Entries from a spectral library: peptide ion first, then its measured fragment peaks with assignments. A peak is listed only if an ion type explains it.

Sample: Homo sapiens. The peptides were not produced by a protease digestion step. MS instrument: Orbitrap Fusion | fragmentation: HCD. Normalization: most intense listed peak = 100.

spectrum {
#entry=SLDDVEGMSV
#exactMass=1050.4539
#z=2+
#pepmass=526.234
| Product m/z | Abundance | annotation |
| ---: | ---: | ---: |
| 84.044 | 8 | E-H2O immonium |
| 86.096 | 56 | L/I immonium |
| 102.055 | 5 | E immonium |
| 104.053 | 21 | M immonium |
| 118.086 | 57 | y1 |
| 173.128 | 69 | a2 |
| 187.108 | 18 | y2-H2O |
| 201.123 | 31 | b2 |
| 205.118 | 100 | y2 |
| 229.119 | 9 | int(LD) |
| 231.061 | 5 | int(DD) |
| 276.102 | 6 | int(GMS) |
| 316.151 | 8 | b3 |
| 330.130 | 5 | int(DDV) |
| 344.146 | 8 | int(LDD) |
| 375.170 | 8 | y4-H2O |
| 393.181 | 12 | y4 |
| 413.167 | 7 | b4-H2O |
| 431.178 | 17 | b4 |
| 502.252 | 7 | a5 |
| 504.212 | 5 | y5-H2O |
| 512.235 | 10 | b5-H2O |
| 517.228 | 9 | prec-H2O 2+ |
| 522.223 | 25 | y5 |
| 530.246 | 17 | b5 |
| 621.290 | 4 | y6 |
| 641.278 | 6 | b6-H2O |
| 659.289 | 18 | b6 |
| 698.300 | 7 | b7-H2O |
| 716.310 | 12 | b7 |
| 829.340 | 12 | b8-H2O |
| 833.335 | 7 | y8-H2O |
| 847.350 | 32 | b8 |
| 851.345 | 6 | y8 |
| 916.371 | 15 | b9-H2O |
| 934.381 | 19 | b9 |
}
Match confidence: firm

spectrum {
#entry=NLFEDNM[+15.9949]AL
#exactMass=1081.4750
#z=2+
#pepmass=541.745
| Product m/z | Abundance | annotation |
| ---: | ---: | ---: |
| 84.045 | 12 | E-H2O immonium |
| 86.097 | 100 | L/I immonium |
| 87.056 | 9 | a1 |
| 88.040 | 9 | D immonium |
| 102.056 | 5 | E immonium |
| 120.082 | 52 | F immonium |
| 132.103 | 47 | y1 |
| 200.141 | 74 | a2 |
| 203.141 | 21 | y2 |
| 228.136 | 35 | b2 |
| 249.126 | 6 | int(FE-CO) |
| 277.121 | 7 | int(FE) |
| 375.206 | 16 | b3 |
| 377.116 | 5 | int(DNM[+15.9949]) |
| 448.154 | 4 | int(DNM[+15.9949]A) |
| 464.222 | 4 | y4 |
| 504.251 | 8 | b4 |
| 532.746 | 8 | prec-H2O 2+ |
| 533.240 | 6 | prec-NH3 2+ |
| 579.250 | 5 | y5 |
| 619.279 | 7 | b5 |
| 708.294 | 6 | y6 |
| 733.322 | 16 | b6 |
| 791.364 | 7 | y7-CH4SO |
| 855.364 | 25 | y7 |
| 863.335 | 7 | b7-NH3 |
| 880.359 | 36 | b7 |
| 934.370 | 10 | b8-NH3 |
| 951.397 | 31 | b8 |
}
Match confidence: firm

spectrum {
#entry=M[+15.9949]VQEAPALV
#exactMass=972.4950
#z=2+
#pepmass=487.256
| Product m/z | Abundance | annotation |
| ---: | ---: | ---: |
| 84.044 | 5 | E-H2O immonium |
| 86.096 | 100 | L/I immonium |
| 101.070 | 6 | Q immonium |
| 118.086 | 30 | y1 |
| 169.097 | 5 | int(AP) |
| 213.159 | 4 | y2-H2O |
| 219.116 | 8 | a2 |
| 231.170 | 16 | y2 |
| 247.111 | 6 | b2 |
| 258.108 | 5 | int(QE) |
| 311.134 | 2 | int(QEA-H2O) |
| 311.171 | 3 | b3-CH4SO |
| 329.145 | 8 | int(QEA) |
| 375.169 | 11 | b3 |
| 399.260 | 7 | y4 |
| 440.214 | 2 | b4-CH4SO |
| 504.212 | 12 | b4 |
| 511.249 | 2 | b5-CH4SO |
| 547.254 | 2 | a5 |
| 557.240 | 2 | b5-H2O |
| 575.249 | 32 | b5 |
| 672.300 | 2 | b6 |
| 743.339 | 59 | b7 |
| 856.422 | 26 | b8 |
}
Match confidence: firm

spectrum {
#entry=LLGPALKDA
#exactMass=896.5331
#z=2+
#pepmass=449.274
| Product m/z | Abundance | annotation |
| ---: | ---: | ---: |
| 84.081 | 7 | K-NH3 immonium |
| 86.096 | 100 | L/I immonium |
| 90.055 | 2 | y1 |
| 127.087 | 8 | int(GP-CO) |
| 141.102 | 2 | int(PA-CO) |
| 143.118 | 2 | int(LG-CO) |
| 155.082 | 11 | int(GP) |
| 169.097 | 4 | int(PA) |
| 171.113 | 2 | int(LG) |
| 199.181 | 49 | a2 |
| 205.082 | 2 | y2 |
| 226.119 | 15 | int(GPA) |
| 227.176 | 29 | b2 |
| 242.187 | 4 | int(LK) |
| 268.166 | 1 | int(LGP) |
| 282.182 | 2 | int(PAL) |
| 284.197 | 5 | b3 |
| 307.680 | 5 | y6 2+ |
| 333.177 | 9 | y3 |
| 336.191 | 7 | y7 2+ |
| 339.203 | 6 | int(LGPA) |
| 357.214 | 1 | int(LKD) |
| 392.736 | 2 | y8 2+ |
| 404.755 | 2 | b8 2+ |
| 424.293 | 1 | a5 |
| 428.251 | 1 | y4-H2O |
| 440.270 | 4 | prec-H2O 2+ |
| 446.262 | 4 | y4 |
| 452.287 | 2 | b5 |
| 517.300 | 4 | y5 |
| 614.354 | 10 | y6 |
| 653.367 | 2 | y7-H2O |
| 671.377 | 76 | y7 |
| 784.463 | 13 | y8 |
| 808.501 | 2 | b8 |
}
Match confidence: firm